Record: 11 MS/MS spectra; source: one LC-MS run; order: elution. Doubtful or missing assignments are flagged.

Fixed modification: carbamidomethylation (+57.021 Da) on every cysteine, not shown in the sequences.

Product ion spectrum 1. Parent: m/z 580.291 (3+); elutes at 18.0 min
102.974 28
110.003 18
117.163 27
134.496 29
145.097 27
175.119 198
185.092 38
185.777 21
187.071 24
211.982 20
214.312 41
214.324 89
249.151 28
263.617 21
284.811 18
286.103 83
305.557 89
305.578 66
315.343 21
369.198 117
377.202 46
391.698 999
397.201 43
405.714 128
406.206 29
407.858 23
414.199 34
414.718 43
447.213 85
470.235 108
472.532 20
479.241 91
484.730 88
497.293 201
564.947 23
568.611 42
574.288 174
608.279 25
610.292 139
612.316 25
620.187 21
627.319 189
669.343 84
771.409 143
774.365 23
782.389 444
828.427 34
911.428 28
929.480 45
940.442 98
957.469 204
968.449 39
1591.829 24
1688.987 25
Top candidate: no confident match

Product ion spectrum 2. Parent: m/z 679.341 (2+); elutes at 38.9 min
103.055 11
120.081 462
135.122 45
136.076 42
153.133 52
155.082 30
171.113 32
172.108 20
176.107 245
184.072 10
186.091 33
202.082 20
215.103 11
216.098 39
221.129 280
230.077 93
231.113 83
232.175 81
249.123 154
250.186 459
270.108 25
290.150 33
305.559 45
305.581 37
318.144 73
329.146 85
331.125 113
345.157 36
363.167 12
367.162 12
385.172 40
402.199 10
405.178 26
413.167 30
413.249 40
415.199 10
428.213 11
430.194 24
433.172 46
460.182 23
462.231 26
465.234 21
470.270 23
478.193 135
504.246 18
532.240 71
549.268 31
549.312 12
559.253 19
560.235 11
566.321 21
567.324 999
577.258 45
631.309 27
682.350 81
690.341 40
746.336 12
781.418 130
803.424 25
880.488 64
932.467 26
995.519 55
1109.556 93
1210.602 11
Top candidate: none found

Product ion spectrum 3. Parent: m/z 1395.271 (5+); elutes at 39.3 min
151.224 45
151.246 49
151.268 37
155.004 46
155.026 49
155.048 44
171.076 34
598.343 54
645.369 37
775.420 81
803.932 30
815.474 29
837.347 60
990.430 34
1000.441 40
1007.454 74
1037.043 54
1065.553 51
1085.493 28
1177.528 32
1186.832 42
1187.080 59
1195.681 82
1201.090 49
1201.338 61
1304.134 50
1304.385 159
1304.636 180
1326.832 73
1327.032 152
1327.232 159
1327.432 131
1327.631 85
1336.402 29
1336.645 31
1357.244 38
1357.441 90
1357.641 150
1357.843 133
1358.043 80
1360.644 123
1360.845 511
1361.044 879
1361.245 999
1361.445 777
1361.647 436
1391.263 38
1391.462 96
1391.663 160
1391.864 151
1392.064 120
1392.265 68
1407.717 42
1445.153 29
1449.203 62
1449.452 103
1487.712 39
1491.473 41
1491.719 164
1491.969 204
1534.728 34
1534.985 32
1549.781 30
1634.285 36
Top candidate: no peptide assigned

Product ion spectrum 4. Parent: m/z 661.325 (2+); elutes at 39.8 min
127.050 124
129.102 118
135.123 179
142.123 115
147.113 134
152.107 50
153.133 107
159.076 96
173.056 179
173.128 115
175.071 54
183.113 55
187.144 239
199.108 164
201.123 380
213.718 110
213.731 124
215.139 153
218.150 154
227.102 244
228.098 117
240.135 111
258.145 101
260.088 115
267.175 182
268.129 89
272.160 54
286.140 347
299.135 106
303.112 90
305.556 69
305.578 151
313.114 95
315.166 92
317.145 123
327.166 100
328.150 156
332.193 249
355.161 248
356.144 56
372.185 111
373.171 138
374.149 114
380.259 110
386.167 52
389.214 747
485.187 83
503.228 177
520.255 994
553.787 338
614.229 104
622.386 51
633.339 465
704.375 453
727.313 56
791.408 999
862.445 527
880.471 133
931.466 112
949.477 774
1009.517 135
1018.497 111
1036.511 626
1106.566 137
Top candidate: not identified

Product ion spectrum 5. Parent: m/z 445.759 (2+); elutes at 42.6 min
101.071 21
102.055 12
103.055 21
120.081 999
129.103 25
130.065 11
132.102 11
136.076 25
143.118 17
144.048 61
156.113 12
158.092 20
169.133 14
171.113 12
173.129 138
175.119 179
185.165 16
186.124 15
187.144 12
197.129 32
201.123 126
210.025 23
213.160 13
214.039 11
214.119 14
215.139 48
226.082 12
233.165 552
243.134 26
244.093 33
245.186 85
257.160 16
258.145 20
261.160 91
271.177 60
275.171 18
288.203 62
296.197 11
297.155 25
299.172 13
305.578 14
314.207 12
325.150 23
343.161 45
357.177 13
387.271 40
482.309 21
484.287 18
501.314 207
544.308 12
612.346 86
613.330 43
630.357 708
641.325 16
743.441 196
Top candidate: FLQDVLR, probability 0.75; else none of these, probability 0.25
Fragment annotation:
| m/z | ion |
|---|---|
| 101.07 | imm(Q) |
| 120.08 | imm(F) |
| 158.09 | y1-NH3 |
| 175.12 | y1 |
| 185.17 | int. VL-CO |
| 213.16 | int. VL |
| 233.17 | a2 |
| 244.09 | int. QD |
| 261.16 | b2 |
| 271.18 | y2-NH3 |
| 288.20 | y2 |
| 343.16 | int. QDV |
| 357.18 | int. LQD |
| 387.27 | y3 |
| 484.29 | y4-H2O |
| 612.35 | y5-H2O |
| 613.33 | y5-NH3 |
| 630.36 | y5 |
| 743.44 | y6 |

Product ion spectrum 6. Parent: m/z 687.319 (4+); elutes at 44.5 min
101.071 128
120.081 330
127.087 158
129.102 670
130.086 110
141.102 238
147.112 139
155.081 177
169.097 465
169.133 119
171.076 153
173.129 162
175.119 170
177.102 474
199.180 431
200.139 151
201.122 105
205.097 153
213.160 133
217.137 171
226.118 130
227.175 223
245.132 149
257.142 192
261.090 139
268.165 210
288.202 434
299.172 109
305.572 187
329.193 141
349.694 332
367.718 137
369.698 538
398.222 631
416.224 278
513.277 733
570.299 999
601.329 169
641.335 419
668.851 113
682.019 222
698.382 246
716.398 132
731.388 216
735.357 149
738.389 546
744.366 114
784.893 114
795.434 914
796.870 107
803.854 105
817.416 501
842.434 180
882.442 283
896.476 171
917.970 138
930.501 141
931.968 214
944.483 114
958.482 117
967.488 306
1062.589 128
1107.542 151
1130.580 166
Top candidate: none found

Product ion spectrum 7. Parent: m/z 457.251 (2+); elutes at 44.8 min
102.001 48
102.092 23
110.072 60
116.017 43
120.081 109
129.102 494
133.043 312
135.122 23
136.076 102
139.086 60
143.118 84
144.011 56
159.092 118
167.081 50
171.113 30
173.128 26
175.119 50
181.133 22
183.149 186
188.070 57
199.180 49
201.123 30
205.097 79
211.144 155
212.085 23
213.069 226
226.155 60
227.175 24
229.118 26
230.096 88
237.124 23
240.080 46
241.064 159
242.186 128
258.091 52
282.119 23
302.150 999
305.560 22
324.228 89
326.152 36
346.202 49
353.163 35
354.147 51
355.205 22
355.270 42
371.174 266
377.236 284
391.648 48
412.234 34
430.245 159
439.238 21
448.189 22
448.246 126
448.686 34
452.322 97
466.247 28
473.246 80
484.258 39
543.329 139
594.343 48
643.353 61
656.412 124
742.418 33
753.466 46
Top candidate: PLCLSPAR, probability 0.45; else none of these, probability 0.55
Fragment annotation:
| m/z | ion |
|---|---|
| 133.04 | imm(C(cam)) |
| 175.12 | y1 |
| 183.15 | a2 |
| 211.14 | b2 |
| 353.16 | b3-H2O |
| 371.17 | b3 |
| 412.23 | y4-H2O |
| 430.25 | y4 |
| 448.25 | prec-H2O^2 |
| 466.25 | b4-H2O |
| 484.26 | b4 |
| 543.33 | y5 |

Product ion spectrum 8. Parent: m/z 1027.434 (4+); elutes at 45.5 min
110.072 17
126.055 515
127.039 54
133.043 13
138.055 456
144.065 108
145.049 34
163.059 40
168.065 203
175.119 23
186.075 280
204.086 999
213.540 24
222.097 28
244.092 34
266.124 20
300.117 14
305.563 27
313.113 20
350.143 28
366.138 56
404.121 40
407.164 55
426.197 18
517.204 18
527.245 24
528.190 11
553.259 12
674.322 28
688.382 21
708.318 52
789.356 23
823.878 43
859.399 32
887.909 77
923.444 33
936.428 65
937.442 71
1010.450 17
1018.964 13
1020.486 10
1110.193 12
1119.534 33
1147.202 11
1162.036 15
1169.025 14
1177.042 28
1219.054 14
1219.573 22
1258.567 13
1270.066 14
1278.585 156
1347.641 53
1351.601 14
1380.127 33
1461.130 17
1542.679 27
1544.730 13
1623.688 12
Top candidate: none found

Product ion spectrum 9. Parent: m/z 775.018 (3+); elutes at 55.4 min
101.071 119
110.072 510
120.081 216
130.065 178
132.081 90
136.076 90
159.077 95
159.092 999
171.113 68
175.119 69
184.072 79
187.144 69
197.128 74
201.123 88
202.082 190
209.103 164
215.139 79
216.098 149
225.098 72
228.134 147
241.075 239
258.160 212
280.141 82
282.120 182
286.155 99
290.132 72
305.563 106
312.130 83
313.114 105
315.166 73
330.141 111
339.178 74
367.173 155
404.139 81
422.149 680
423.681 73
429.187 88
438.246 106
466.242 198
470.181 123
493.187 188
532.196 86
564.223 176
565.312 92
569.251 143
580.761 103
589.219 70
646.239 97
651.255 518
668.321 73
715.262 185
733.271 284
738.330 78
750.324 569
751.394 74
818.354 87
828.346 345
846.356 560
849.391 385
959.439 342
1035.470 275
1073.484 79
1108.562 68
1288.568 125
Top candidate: not identified

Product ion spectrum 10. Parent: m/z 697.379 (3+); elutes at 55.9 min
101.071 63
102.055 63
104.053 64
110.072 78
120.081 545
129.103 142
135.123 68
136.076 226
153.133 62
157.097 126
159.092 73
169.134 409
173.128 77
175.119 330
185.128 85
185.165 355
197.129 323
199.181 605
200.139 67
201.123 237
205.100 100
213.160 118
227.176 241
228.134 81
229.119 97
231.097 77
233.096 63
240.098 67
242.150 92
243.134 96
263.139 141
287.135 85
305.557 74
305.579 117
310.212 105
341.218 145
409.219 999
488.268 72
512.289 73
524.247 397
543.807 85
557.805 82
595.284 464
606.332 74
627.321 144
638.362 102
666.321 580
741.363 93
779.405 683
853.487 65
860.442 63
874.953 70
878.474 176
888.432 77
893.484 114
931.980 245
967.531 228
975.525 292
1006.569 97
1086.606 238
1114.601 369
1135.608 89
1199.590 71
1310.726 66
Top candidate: no peptide assigned

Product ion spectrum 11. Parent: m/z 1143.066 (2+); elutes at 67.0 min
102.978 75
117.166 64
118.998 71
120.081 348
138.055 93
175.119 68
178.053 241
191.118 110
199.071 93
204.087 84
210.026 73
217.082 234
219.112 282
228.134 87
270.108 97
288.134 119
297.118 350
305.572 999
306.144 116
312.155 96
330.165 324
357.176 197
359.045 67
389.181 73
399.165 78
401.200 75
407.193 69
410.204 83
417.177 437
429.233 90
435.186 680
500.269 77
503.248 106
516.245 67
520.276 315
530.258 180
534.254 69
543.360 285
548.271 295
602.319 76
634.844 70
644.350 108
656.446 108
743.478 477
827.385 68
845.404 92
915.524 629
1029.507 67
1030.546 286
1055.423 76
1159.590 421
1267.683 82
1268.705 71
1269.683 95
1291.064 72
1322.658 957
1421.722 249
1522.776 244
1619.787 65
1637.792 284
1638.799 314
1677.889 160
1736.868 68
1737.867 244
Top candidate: no peptide assigned

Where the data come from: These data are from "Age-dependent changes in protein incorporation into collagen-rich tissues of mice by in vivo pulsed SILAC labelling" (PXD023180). The material is from Mus musculus. The sample: treatment: pulsed SILAC heavy lysine diet. Protease used: trypsin. Fragmentation = HCD.